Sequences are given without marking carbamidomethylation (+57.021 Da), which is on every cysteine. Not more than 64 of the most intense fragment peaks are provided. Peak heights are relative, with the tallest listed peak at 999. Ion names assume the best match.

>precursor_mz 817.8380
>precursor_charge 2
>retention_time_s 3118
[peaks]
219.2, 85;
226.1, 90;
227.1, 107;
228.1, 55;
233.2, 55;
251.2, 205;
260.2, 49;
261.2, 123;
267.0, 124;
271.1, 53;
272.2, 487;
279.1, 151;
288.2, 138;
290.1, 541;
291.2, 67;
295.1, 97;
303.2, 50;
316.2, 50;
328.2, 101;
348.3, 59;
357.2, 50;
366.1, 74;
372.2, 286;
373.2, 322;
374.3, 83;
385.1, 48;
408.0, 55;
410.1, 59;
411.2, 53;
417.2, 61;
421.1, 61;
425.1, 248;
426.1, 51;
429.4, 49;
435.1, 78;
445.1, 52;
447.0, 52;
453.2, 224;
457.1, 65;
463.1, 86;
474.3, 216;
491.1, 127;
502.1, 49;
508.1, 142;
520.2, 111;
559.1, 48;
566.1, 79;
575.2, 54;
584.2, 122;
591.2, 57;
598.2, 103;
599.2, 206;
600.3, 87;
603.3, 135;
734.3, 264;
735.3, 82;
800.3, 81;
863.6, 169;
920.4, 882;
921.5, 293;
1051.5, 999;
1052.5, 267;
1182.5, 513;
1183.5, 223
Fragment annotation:
288.2 y2
474.3 y3
603.3 y4
734.3 y5
920.4 y7
1051.5 y8
1182.5 y9
290.1 b3
453.2 b4
584.2 b5
271.1 y2-NH3
435.1 b4-H2O
566.1 b5-H2O
425.1 a4
735.3 y5 isotope
921.5 y7 isotope
1052.5 y8 isotope
1183.5 y9 isotope
Possible sequences:
* SSDYMMGEMEWLR 0.99
Modifications: none
Error: +2.4 ppm
Bond coverage: 8 of 12
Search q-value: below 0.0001
From protein: Amicoumacin kinase (amiN, O34640)
Position in protein: 63-75
Protein's organism: Bacillus subtilis
Precursor neutral mass: 1633.661 Da

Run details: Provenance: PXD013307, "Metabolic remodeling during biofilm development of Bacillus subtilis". The sample analysed here came from Bacillus subtilis subsp. subtilis NCIB 3610 = ATCC 6051 = DSM 10. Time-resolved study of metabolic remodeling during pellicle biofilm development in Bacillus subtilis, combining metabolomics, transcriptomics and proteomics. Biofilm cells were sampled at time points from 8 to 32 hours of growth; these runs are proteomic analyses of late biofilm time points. Experimental condition: strain: NCIB 3610; material: pellicle biofilm cells; time: 32 h. The digest was prepared with trypsin. Fragmentation technique: HCD. Fragment m/z values are accurate only to about 0.5.